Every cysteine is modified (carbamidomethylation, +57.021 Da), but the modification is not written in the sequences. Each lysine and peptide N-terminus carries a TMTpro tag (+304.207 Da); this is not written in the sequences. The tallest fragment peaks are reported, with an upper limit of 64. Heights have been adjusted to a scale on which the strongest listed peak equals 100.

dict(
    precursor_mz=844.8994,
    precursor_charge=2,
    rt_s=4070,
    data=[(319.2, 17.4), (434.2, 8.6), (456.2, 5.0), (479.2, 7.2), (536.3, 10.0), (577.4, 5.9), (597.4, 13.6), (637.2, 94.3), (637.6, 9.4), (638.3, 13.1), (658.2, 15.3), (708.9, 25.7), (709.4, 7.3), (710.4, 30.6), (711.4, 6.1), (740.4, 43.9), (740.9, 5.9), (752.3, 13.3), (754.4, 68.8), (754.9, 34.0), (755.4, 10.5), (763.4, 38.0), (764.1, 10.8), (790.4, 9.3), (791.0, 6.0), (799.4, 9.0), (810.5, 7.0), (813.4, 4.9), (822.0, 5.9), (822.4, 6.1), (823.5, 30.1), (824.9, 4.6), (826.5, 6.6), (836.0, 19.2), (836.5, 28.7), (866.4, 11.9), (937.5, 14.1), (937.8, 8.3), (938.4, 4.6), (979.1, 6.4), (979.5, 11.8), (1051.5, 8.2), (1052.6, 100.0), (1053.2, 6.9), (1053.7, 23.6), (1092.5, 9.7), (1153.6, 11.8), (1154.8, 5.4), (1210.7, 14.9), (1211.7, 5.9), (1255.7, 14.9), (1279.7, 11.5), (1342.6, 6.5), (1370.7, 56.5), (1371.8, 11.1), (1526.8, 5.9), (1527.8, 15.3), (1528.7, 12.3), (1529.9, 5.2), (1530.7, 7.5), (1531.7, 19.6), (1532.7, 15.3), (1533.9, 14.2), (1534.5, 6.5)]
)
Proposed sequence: EYILNDTGCHY - 99%
Modifications: only the fixed ones
Error: +0.3 ppm
Matched intensity: 55%
Backbone bonds with an ion: 10 of 10
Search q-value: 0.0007
Observed mass: 1687.784 Da
Cleavage: one end was not made by the enzyme
Order not shown by the fragments: none
Fragment ions: y2 (319.2) | b1 (434.2) | y3 (479.2) | y4 (536.3) | b2 (597.4) | y5 (637.2) | b3 (710.4) | b3 M+1 (711.4) | y6 (752.3) | b10^2 (754.4) | b4 (823.5) | prec-H2O^2 (836.0) | y7 (866.4) | b5 (937.5) | y8 (979.5) | b6 (1052.6) | y9 (1092.5) | b7 (1153.6) | b7 M+1 (1154.8) | b8 (1210.7) | b8 M+1 (1211.7) | y10 (1255.7) | a9 (1342.6) | b9 (1370.7) | b9 M+1 (1371.8)

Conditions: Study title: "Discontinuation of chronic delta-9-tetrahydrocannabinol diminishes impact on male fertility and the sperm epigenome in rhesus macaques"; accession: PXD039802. Origin (species): Macaca mulatta. Sample conditions: run type: fraction series; material: seminal fluid; mixed conditions: pre-THC, moderate THC, heavy THC and post-discontinuation samples plus pooled reference. The digesting enzyme was trypsin. Instrument | Orbitrap Fusion. Fragment tolerance: 0.5 m/z.